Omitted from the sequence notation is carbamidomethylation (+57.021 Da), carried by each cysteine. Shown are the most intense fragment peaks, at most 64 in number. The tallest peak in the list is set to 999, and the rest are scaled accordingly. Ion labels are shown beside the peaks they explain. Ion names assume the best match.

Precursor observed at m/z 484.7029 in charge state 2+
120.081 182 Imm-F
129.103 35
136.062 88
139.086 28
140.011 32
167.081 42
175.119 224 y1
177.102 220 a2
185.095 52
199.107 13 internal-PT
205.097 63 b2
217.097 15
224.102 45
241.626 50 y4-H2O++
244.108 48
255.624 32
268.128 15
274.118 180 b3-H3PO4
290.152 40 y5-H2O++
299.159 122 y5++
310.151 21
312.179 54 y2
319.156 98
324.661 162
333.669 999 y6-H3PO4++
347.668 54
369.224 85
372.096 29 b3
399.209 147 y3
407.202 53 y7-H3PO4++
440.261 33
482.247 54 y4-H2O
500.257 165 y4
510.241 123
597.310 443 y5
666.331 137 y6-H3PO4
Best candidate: GFS[Phospho]PTSHR - 0.99
Elemental formula: C38H58N13O15P
Monoisotopic mass: 967.3913 Da
Error: -0.0 ppm
From protein: General transcription factor 3C polypeptide 2 (GTF3C2, Q8WUA4)
Location: 899-906
Organism: Homo sapiens
Measured neutral mass: 967.391 Da
Peptide ends: one end was not made by the enzyme

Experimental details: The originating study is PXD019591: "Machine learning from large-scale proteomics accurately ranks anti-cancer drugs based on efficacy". Sample origin: Homo sapiens. Sample conditions: material: cancer cell line. Protease: trypsin. MS instrument: Q Exactive Plus.